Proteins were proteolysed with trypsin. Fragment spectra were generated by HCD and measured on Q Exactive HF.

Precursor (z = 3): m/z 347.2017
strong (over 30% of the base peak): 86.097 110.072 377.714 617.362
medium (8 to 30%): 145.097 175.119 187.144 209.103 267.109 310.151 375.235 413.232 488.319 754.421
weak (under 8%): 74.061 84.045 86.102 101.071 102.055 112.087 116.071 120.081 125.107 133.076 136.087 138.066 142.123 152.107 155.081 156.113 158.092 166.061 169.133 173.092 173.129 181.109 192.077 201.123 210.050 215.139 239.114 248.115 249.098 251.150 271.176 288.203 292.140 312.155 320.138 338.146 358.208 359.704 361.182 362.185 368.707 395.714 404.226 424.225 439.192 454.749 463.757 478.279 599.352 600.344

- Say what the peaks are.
  y1 +R	175.119
y2 +L	288.203
y3 +S	375.235
y4 +L	488.319
y5 +E	617.362
y6 +H	754.421
y6++	377.714
y7++ +A	413.232
y8++ +T	463.757
b2 +LT	215.139
y1-NH3	158.092
y2-NH3	271.176
y3-NH3	358.208
y5-H2O	599.352
y6-H2O++	368.707
y7-H2O++	404.226
y8-H2O++	454.749
a2	187.144
internal-TA-CO	145.097
internal-TA-H2O	155.081
internal-TA	173.092
internal-LS-CO	173.129
internal-AH-CO	181.109
internal-LS	201.123
internal-AH	209.103
internal-HE-CO	239.114
internal-HE-H2O	249.098
internal-HE	267.109
internal-TAH-H2O	292.140
internal-TAH	310.151
internal-AHE-H2O	320.138
internal-AHE	338.146
internal-TAHE	439.192
immonium T	74.061
immonium E-H2O	84.045
immonium L/I	86.097
immonium E	102.055
immonium H	110.072
immonium R-NH3	112.087

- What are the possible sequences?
  #1 LTAHELSLR, near certain

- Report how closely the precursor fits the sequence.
  The theoretical value, m/z 347.2013, yields a relative error of +1.0 ppm.